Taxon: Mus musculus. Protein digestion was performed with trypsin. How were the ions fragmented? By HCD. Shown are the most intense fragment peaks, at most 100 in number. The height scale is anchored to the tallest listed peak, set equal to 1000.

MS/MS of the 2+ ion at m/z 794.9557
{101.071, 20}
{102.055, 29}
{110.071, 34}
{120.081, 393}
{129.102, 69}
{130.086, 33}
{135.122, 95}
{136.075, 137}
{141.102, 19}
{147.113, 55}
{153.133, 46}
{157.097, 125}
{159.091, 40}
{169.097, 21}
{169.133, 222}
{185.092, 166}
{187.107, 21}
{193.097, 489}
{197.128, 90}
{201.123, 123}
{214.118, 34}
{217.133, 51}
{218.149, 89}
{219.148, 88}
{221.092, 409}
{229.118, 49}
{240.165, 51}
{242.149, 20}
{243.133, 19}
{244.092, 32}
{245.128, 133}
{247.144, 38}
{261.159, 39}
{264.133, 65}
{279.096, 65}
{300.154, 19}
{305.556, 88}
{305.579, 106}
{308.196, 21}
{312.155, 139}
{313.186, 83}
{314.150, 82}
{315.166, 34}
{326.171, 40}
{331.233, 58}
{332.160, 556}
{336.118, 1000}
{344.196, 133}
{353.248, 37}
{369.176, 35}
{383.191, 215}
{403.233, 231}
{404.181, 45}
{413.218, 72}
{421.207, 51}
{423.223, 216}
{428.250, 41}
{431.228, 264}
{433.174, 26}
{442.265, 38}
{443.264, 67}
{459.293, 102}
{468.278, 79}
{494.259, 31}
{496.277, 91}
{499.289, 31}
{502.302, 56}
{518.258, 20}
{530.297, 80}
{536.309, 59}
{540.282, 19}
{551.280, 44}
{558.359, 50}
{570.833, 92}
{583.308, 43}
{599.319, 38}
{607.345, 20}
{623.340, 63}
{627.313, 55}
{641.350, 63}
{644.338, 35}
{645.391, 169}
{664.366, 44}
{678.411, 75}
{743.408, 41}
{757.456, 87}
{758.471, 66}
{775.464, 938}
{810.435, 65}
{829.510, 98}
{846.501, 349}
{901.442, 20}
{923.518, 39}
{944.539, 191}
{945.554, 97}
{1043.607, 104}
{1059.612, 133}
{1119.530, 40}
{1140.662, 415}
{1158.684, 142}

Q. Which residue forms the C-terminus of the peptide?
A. Lysine, i.e. K.

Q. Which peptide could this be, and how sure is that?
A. SPFVVNVAPPLDLSK(+6.02) (99%)

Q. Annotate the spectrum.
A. 153.133 [y1]; 240.165 [y2]; 353.248 [y3]; 468.278 [y4]; 678.411 [y6]; 775.464 [y7]; 846.501 [y8]; 1059.612 [y10]; 1158.684 [y11]; 185.092 [b2]; 332.160 [b3]; 431.228 [b4]; 530.297 [b5]; 644.338 [b6]; 743.408 [b7]; 135.122 [y1-H2O]; 757.456 [y7-H2O]; 1140.662 [y11-H2O]; 570.833 [y11-H2O++]; 314.150 [b3-H2O]; 413.218 [b4-H2O]; 627.313 [b6-NH3]; 157.097 [a2]; 403.233 [a4]; 502.302 [a5]; 308.196 [int PPL]; 313.186 [int VVN]; 326.171 [int PLD]; 344.196 [int PFV]; 423.223 [int PPLD]; 443.264 [int PFVV]; 536.309 [int PPLDL]; 623.340 [int PPLDLS]; 120.081 [F immonium]

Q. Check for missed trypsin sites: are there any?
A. There are none.

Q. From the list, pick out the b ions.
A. b2, b3, b4, b5, b6 and b7.

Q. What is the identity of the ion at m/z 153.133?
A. The ion y1 accounts for m/z 153.133: the last residue (K), charge 1+.